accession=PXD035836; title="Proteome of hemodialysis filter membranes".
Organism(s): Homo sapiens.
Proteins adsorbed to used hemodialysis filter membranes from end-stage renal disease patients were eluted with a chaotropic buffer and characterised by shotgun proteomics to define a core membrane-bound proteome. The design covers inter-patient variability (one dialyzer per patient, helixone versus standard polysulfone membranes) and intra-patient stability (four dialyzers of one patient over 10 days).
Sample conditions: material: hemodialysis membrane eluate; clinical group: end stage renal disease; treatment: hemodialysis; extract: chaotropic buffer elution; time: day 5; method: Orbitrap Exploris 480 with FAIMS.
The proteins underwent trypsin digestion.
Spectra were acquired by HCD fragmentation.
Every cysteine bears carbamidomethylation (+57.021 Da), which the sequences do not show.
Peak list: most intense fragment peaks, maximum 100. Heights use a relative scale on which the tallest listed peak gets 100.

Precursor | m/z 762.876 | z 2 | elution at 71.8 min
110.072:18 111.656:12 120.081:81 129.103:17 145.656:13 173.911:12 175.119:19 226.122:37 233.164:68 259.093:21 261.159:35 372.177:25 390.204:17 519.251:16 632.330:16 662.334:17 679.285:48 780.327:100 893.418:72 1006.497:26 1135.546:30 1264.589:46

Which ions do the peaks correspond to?
| m/z | ion |
|---|---|
| 175.119 | y1+ +R |
| 679.285 | y5+ |
| 780.327 | y6+ +T |
| 893.418 | y7+ +L |
| 1006.497 | y8+ +L |
| 1135.546 | y9+ +E |
| 1264.589 | y10+ +E |
| 261.159 | b2+ +FL |
| 390.204 | b3+ +E |
| 519.251 | b4+ +E |
| 632.330 | b5+ +L |
| 233.164 | a2+ |
| 259.093 | int. EE |
| 372.177 | int. LEE |
| 120.081 | imm(F) |

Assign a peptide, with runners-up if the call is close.
FLEELLTTQCDR (confident, 99%)

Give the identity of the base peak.
Ion: y6+. m/z: 780.327. Corresponds to the last 6 residues (TTQCDR), charge 1+.